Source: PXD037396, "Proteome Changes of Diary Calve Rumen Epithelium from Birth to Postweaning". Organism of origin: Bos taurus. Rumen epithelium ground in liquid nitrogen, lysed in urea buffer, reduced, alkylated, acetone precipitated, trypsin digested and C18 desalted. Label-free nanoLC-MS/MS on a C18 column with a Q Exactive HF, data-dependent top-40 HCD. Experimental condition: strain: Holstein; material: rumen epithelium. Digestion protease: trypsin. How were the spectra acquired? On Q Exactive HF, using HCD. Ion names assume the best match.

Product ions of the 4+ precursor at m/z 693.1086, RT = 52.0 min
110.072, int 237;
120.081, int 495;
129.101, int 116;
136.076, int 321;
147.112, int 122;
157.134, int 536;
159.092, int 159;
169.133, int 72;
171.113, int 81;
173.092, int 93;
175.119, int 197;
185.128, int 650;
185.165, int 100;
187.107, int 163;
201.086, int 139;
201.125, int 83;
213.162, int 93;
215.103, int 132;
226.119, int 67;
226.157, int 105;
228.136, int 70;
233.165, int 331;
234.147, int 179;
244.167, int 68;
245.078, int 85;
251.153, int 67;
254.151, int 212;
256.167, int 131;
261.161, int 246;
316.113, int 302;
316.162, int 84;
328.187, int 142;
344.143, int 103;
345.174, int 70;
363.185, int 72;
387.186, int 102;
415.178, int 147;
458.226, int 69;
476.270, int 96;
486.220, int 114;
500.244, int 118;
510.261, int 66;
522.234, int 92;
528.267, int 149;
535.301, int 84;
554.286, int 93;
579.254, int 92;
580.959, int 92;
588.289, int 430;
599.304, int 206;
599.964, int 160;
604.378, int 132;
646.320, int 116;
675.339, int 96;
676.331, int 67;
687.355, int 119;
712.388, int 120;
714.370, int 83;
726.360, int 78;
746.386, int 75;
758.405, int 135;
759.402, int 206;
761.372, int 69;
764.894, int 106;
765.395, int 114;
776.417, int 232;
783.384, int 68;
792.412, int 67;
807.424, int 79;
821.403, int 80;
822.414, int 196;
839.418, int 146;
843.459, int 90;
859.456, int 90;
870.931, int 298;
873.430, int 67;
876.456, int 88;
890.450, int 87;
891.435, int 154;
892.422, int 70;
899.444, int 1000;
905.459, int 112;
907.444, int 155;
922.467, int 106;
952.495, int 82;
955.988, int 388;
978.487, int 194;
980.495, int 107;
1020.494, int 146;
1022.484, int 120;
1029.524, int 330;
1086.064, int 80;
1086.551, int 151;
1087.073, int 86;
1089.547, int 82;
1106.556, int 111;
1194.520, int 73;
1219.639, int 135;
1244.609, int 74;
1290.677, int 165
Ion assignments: y1 = 147.11 | y2 = 234.15 | y3 = 363.19 | y4 = 476.27 | y5 = 604.38 | y7 = 776.42 | y8 = 907.44 | y9 = 978.49 | y10 = 1106.56 | y11 = 1219.64 | y12 = 1290.68 | y13++ = 714.37 | y14++ = 764.89 | y14+++ = 510.26 | y15++ = 822.41 | y16++ = 870.93 | y16+++ = 580.96 | y17++ = 899.44 | y17+++ = 599.96 | y18++ = 955.99 | y19++ = 1029.52 | y20++ = 1086.06 | b2 = 185.13 | b3 = 256.17 | b5 = 500.24 | b6 = 599.30 | b7 = 712.39 | b8 = 859.46 | b22+++ = 765.40 | y1-H2O = 129.10 | y3-H2O = 345.17 | y3-H2O++ = 173.09 | y7-H2O = 758.41 | y7-NH3 = 759.40 | y17-H2O++ = 890.45 | a2 = 157.13 | internal-IG = 171.11 | internal-DV-CO = 187.11 | internal-AE = 201.09 | internal-DV = 215.10 | internal-IF-CO = 233.17 | internal-ED = 245.08 | internal-IF = 261.16 | internal-AED = 316.11 | internal-DVI = 328.19 | internal-EDV = 344.14 | internal-PDTHA = 522.23 | H immonium = 110.07 | F immonium = 120.08
Leading candidate: LAAEDVIFIGPDTHAIQAMGDKIESK (prob. 0.99)
Mass error: -0.1 ppm; Backbone bonds with an ion: 22 of 25; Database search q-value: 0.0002; Observed mass: 2768.405 Da